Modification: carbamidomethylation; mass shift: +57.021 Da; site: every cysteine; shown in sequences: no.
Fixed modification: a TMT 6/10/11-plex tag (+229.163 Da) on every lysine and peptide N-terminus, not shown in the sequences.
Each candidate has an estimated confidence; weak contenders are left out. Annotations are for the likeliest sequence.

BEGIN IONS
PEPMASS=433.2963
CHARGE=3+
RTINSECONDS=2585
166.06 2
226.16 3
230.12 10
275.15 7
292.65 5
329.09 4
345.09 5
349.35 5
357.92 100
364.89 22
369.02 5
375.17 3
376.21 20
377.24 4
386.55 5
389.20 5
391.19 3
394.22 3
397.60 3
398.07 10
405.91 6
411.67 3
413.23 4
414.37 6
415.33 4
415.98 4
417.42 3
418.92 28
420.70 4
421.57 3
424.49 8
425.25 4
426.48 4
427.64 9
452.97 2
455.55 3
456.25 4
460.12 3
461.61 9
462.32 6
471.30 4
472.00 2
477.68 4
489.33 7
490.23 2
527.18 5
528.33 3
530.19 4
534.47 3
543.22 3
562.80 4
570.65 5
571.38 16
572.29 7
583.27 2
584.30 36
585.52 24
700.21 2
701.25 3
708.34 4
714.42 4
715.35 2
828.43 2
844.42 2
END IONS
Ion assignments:
y1 376.21
y2 489.33
y4 714.42
y4^2 357.92
b3 584.30
b6^2 461.61
p-18^3 427.64
y1 isotope 377.24
y2 isotope 490.23
y4 isotope 715.35
Likeliest peptide: QLIPQLK
Chance of being right: 0.90
Formula: C55[13C]8H110N12[15N]2O14; Mass error: +10.4 ppm; Intensity explained: 40%; Bonds covered: 3 of 6; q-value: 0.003; Protein: Fumarate hydratase class II (fumC, Q8X769); Residues: 159-165; Precursor neutral mass: 1296.867 Da; Residues whose order the peaks leave open: Q1-I3, P4-Q5

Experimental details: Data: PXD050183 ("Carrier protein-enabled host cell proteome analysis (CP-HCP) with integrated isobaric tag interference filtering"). The material is from Escherichia coli. Sample conditions: strain: DH5-alpha; material: cell lysate digest; medium: LB broth. Protease: trypsin. Instrument: Orbitrap Fusion, CID. Fragment masses are of low resolution, good to about 0.5 m/z.